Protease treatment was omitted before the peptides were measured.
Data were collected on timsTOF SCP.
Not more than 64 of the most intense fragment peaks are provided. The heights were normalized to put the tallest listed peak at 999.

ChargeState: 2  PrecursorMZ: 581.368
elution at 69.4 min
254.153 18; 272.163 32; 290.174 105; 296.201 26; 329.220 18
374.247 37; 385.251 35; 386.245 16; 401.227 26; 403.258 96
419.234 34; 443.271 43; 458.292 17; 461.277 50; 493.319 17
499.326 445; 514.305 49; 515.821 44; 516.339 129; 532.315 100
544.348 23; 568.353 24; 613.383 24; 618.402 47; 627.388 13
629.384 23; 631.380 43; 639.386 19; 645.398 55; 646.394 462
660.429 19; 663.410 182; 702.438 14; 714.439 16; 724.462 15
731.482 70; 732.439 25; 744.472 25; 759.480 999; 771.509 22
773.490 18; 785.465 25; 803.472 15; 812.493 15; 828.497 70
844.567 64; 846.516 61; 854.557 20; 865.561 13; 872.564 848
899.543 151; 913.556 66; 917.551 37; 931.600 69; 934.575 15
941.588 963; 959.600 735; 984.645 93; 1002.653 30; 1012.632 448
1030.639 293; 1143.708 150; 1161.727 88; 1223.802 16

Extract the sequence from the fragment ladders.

Precursor (2+) at m/z 581.368: neutral mass 1160.721 Da.

y ions read from the C-terminal end; the starting point is water plus a proton (19.018):
y ion 290.174: +271.156 = an unread stretch
y ion 403.258: +113.084 = L/I
y ion 516.339: +113.081 = L/I
y ion 663.410: +147.071 = F
y ion 934.575: +271.165 = an unread stretch
Mass difference, last y ion to MH+: 227.15 = tentatively A + R, or K + V, order unknown

The b ladder begins at 1.007 (a proton) and is read from the N-terminus:
b ion 329.220: +328.213 = an unread stretch
b ion 386.245: +57.025 = G
b ion 499.326: +113.081 = L/I
b ion 646.394: +147.068 = F
b ion 759.480: +113.086 = L/I
b ion 872.564: +113.084 = L/I
b ion 959.600: +87.036 = S
b ion 1030.639: +71.039 = A
Delta (MH+ - H2O - last b): 113.08 = L/I

The complement of y 934.575 lies 101.06 from b 329.220: T

These steps get as far as [gap 227.15]TGLFLLSAL, leaving the gaps open. Leu and Ile weigh the same, so both are written L.

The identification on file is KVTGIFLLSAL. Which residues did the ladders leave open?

Gap 227.15 -> KV (227.163)
Whole peptide: calculated 1160.717 Da, measured 1160.721.

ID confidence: 0.99
Fragment annotation:
  290.174 y3
  403.258 y4
  516.339 y5
  663.410 y6
  934.575 y9
  329.220 b3
  386.245 b4
  499.326 b5
  646.394 b6
  759.480 b7
  872.564 b8
  959.600 b9
  1030.639 b10
  515.821 b10(2+)
  272.163 y3-H2O
  385.251 y4-H2O
  645.398 y6-H2O
  854.557 b8-H2O
  941.588 b9-H2O
  1012.632 b10-H2O
  618.402 a6
  731.482 a7
  844.567 a8
  931.600 a9
  1002.653 a10
  1161.727 p
  374.247 internal IFL
  419.234 internal TGIF
  461.277 internal FLLS